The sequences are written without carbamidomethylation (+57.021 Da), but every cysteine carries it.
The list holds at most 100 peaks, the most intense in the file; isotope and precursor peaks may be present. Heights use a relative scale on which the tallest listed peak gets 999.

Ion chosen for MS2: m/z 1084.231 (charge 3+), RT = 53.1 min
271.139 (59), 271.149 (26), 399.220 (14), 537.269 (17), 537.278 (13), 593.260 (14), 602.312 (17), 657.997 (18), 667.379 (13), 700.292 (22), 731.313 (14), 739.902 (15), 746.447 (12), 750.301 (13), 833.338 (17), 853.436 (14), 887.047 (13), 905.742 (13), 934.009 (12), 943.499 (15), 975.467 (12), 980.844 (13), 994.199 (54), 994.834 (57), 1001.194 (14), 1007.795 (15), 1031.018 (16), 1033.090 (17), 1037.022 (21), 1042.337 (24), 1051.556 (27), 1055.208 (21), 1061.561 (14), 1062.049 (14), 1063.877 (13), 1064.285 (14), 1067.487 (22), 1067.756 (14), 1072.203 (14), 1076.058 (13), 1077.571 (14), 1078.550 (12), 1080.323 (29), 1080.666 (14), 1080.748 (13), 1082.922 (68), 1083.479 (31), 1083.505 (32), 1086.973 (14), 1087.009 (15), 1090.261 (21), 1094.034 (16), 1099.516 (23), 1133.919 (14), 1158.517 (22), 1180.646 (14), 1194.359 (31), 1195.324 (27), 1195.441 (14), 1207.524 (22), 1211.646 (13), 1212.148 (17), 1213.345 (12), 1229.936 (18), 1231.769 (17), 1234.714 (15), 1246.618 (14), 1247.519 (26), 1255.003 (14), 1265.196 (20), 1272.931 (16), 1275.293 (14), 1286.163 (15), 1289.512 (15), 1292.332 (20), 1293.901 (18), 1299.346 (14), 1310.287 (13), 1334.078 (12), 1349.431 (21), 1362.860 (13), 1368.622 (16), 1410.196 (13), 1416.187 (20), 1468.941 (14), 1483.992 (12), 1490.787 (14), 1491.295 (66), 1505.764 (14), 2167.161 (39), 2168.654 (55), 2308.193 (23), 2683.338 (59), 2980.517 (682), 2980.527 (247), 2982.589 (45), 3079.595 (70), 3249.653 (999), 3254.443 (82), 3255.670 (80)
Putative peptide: NGVPVTDFLDAEQQQYVIEETKVGGATLTK
Probability: 60%
Measured neutral mass: 3249.671 Da
Labelled peaks: 746.447: y(8), 1061.561: y(19)(2+), 2308.193: y(21), 2683.338: y(24), 2980.517: y(27), 1490.787: y(27)(2+), 3079.595: y(28), 271.139: b(3), 943.499: b(9), 1368.622: b(13)-18, 1078.550: precursor-17(3+)

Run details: Sample: Chryseobacterium nematophagum. Sample conditions: material: culture supernatant (secreted proteins); time: overnight culture; extract: TCA precipitation. Digestion enzyme: trypsin. The experiment used timsTOF HT as its mass spectrometer.